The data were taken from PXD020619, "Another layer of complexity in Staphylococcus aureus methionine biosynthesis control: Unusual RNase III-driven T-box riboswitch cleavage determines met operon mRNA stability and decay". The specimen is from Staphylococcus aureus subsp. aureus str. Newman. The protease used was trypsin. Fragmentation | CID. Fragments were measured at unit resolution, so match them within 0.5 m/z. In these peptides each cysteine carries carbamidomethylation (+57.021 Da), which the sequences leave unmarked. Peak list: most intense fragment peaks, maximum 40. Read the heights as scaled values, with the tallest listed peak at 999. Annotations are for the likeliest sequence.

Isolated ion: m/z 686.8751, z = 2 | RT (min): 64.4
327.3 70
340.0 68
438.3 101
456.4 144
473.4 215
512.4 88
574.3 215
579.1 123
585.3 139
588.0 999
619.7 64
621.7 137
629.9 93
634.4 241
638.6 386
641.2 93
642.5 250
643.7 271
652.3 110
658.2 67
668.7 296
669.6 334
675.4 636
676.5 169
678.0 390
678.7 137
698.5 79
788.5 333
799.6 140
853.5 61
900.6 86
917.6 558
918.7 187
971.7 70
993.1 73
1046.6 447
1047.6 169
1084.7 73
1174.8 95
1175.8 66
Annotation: 473.4 [y4]; 574.3 [y5 +T]; 675.4 [y6 +T]; 788.5 [y7 +I]; 917.6 [y8 +E]; 1046.6 [y9 +E]; 1174.8 [y10 +K]; 588.0 [y10 2+]; 638.6 [y11 2+ +T]; 327.3 [b3 +PTK]; 456.4 [b4 +E]; 585.3 [b5 +E]; 698.5 [b6 +I]; 799.6 [b7 +T]; 971.7 [b9 +TA]; 1084.7 [b10 +I]; 579.1 [y10-H2O 2+]; 438.3 [b4-H2O]; 900.6 [b8 or y8-NH3]; 678.0 [parent-H2O 2+]; 676.5 [y6 iso1]; 918.7 [y8 iso1]; 1047.6 [y9 iso1]; 1175.8 [y10 iso1]
Candidates:
1. PTKEEITTAINR, 99%
Chemical formula: C58H101N17O21
Precursor error: -0.1 ppm
Matched intensity: 71%
From protein: 5-methyltetrahydropteroyltriglutamate--homocysteine methyltransferase (metE, A6QE38)
Protein positions: 688-699
Termini: one end was not made by the enzyme
Stretches of unproven order: N11-R12